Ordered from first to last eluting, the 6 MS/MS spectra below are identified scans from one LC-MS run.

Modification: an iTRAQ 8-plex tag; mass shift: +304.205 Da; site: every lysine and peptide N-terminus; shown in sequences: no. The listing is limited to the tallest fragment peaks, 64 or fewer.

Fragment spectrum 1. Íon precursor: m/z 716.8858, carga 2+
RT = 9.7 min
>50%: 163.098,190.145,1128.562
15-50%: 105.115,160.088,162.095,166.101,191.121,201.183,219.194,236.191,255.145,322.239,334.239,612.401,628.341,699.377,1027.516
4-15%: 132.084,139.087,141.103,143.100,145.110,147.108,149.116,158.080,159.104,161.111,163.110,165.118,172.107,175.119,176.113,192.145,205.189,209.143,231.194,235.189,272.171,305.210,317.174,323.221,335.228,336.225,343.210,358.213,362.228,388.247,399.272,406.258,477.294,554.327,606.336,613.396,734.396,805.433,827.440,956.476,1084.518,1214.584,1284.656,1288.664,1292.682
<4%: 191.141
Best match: TAEQAPSTAPR
Confidence in the match: 0.99
Mods: only the fixed ones
Chemical formula: C53[13C]7H101N18[15N]O21
Explained intensity: 19%
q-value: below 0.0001
Identified fragments: 175.119 y1 | 255.145 y2-NH3 | 272.171 y2 | 305.210 tag ion | 343.210 y3 | 406.258 b1 | 477.294 b2 | 606.336 b3 | 628.341 y6 | 699.377 y7 | 734.396 b4 | 805.433 b5 | 827.440 y8 | 956.476 y9 | 1027.516 y10

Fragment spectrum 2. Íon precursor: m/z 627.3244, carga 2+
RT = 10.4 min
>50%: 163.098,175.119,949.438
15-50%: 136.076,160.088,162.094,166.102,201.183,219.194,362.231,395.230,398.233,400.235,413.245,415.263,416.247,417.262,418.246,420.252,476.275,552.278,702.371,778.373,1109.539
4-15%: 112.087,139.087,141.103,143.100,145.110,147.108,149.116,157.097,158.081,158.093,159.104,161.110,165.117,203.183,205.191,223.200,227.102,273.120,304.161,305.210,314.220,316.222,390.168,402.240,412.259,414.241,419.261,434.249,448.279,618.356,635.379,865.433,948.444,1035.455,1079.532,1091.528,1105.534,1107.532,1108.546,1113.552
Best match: GNPEYVDR
Confidence in the match: 0.99
Mods: only the fixed ones
Chemical formula: C47[13C]7H84N15[15N]O18
Explained intensity: 28%
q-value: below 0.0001
Identified fragments: 112.087 R-NH3 immonium | 136.076 Y immonium | 158.093 y1-NH3 | 175.119 y1 | 273.120 y2-NH3 | 305.210 tag ion | 362.231 b1 | 390.168 PEY internal | 448.279 a2 | 476.275 b2 | 552.278 y4 | 702.371 b4 | 778.373 y6 | 865.433 b5 | 1079.532 b7

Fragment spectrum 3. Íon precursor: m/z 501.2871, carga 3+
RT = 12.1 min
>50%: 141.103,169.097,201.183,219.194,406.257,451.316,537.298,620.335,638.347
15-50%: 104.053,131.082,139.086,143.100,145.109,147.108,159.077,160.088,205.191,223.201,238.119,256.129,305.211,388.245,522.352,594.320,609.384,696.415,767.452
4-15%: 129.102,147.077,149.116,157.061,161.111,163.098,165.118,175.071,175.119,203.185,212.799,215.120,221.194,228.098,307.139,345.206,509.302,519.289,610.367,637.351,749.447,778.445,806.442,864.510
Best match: TMTPASSAK
Confidence in the match: 0.99
Mods: only the fixed ones
Chemical formula: C50[13C]14H112N16[15N]2O20S
Explained intensity: 64%
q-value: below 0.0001
Identified fragments: 104.053 M immonium | 131.082 AS-CO internal | 141.103 PA-CO internal | 147.077 SS-CO internal | 157.061 SS-H2O internal | 159.077 AS internal | 169.097 PA internal | 175.071 SS internal | 238.119 PAS-H2O internal | 256.129 PAS internal | 305.211 tag ion | 406.257 b1 | 451.316 y1 | 509.302 a2 | 519.289 b2-H2O | 522.352 y2 | 537.298 b2 | 609.384 y3 | 620.335 b3-H2O | 638.347 b3 | 696.415 y4 | 749.447 y5-H2O | 767.452 y5 | 778.445 a5 | 806.442 b5 | 864.510 y6

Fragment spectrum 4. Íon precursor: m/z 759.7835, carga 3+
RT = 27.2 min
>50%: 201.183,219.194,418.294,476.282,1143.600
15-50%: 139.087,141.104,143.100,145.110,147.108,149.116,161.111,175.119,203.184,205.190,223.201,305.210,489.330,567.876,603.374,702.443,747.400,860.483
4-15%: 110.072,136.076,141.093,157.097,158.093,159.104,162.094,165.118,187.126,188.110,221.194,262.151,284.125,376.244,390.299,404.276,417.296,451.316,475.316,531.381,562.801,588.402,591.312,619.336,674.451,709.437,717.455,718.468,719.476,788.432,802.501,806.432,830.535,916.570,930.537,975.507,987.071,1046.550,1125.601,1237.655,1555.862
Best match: IANVKPADLGVDLTSR
Confidence in the match: 0.99
Mods: only the fixed ones
Chemical formula: C86[13C]14H173N27[15N]2O30
Explained intensity: 42%
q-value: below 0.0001
Identified fragments: 158.093 y1-NH3 | 175.119 y1 | 262.151 y2 | 284.125 PAD internal | 305.210 tag ion | 390.299 a1 | 418.294 b1 | 476.282 y4 | 489.330 b2 | 567.876 b5^2 | 591.312 y5 | 603.374 b3 | 674.451 a4 | 702.443 b4 | 709.437 b8^2 | 717.455 ANVK internal | 747.400 y7 | 860.483 y8 | 930.537 y15^2 | 975.507 y9 | 1046.550 y10 | 1125.601 y11-H2O | 1143.600 y11

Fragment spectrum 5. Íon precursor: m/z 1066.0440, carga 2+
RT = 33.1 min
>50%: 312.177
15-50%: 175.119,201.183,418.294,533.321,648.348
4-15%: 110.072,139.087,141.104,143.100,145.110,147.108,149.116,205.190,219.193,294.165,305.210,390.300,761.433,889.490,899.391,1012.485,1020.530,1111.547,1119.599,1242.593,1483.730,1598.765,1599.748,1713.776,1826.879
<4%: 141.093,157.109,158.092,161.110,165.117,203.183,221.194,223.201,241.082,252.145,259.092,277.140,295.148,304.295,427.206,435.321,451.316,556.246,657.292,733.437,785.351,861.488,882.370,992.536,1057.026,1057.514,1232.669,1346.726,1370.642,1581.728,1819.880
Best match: IDDLQMVLNQTEDHR
Confidence in the match: 0.99
Mods: only the fixed ones
Chemical formula: C82[13C]7H147N26[15N]O31S
Explained intensity: 74%
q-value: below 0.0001
Identified fragments: 110.072 H immonium | 157.109 y1-H2O | 158.092 y1-NH3 | 175.119 y1 | 294.165 y2-H2O | 295.148 y2-NH3 | 305.210 tag ion | 312.177 y2 | 390.300 a1 | 418.294 b1 | 427.206 y3 | 533.321 b2 | 556.246 y4 | 648.348 b3 | 657.292 y5 | 733.437 a4 | 761.433 b4 | 785.351 y6 | 882.370 y7-NH3 | 889.490 b5 | 899.391 y7 | 992.536 a6 | 1012.485 y8 | 1020.530 b6 | 1057.026 precursor-H2O^2 | 1057.514 precursor-NH3^2 | 1111.547 y9 | 1119.599 b7 | 1242.593 y10 | 1346.726 b9 | 1370.642 y11 | 1483.730 y12 | 1581.728 y13-NH3 | 1598.765 y13 | 1713.776 y14

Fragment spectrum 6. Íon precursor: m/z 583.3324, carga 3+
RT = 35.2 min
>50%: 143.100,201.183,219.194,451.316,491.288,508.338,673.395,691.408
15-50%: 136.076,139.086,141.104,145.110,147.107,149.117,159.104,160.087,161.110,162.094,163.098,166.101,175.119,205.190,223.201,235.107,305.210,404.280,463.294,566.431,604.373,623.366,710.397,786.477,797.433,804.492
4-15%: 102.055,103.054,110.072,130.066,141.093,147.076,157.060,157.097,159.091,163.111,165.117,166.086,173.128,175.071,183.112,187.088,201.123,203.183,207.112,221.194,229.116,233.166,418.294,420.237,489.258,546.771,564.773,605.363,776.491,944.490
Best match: WISIFSSDGK
Confidence in the match: 0.99
Mods: only the fixed ones
Chemical formula: C67[13C]14H126N18[15N]2O22
Explained intensity: 39%
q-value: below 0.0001
Identified fragments: 159.091 W immonium | 305.210 tag ion | 451.316 y1 | 463.294 a1 | 491.288 b1 | 508.338 y2 | 604.373 b2 | 605.363 y3-H2O | 623.366 y3 | 673.395 b3-H2O | 691.408 b3 | 710.397 y4 | 776.491 a4 | 786.477 b4-H2O | 797.433 y5 | 804.492 b4 | 944.490 y6

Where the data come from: The biological material was derived from Acanthochromis polyacanthus. Whole brain proteins from AllPrep flow-through, acetone precipitated, urea lysis, trypsin digestion, Sep-Pak desalting, iTRAQ 8-plex labelling of pooled samples, SCX fractionation into 15 fractions, nanoLC-MS/MS on Q Exactive HF, positive mode, top-10 HCD, three technical replicates. The proteins underwent trypsin digestion. Tandem mass spectra were obtained on Q Exactive HF.